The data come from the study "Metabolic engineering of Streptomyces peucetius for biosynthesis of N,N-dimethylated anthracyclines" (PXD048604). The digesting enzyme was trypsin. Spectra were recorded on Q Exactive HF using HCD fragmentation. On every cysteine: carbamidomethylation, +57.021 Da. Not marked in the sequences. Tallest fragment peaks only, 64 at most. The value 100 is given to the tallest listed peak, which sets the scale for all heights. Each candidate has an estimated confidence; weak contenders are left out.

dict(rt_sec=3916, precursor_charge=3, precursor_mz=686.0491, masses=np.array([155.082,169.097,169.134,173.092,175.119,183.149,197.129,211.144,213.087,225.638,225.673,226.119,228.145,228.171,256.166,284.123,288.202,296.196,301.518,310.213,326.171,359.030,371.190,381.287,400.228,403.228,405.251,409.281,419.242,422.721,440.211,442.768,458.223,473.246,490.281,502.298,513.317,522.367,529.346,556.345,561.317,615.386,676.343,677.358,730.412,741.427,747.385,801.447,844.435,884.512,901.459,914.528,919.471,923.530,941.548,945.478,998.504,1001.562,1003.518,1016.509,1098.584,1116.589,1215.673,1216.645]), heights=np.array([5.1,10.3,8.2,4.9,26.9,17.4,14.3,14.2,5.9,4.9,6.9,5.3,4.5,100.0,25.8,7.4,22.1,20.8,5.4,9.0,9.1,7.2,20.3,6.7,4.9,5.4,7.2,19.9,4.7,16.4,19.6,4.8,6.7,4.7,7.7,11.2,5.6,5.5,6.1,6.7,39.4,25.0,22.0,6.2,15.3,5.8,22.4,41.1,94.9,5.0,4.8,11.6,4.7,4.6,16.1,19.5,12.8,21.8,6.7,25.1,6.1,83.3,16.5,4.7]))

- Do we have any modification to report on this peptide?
  No, none.

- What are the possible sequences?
  LPVVLFSAGGVATPADAALMR
Est. probability: 99%

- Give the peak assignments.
  175.119: y1+; 183.149: a2+; 211.144: b2+; 256.166: internal AAL; 284.123: internal PAD; 296.196: internal PVV; 310.213: b3+; 371.190: internal DAAL; 381.287: a4+; 409.281: b4+; 419.242: y3+; 422.721: y8++; 473.246: y9++; 490.281: y4+; 522.367: b5+; 556.345: internal PVVLF; 561.317: y5+; 676.343: y6+; 747.385: y7+; 844.435: y8+; 884.512: b9+; 923.530: b10-H2O+; 941.548: b10+; 945.478: y9+; 998.504: y10-H2O+; 1016.509: y10+

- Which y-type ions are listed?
  y1, y3, y4, y5, y6, y7, y8, y9 and y10.

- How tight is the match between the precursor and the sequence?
  Expected m/z 686.0468; deviation +3.3 ppm.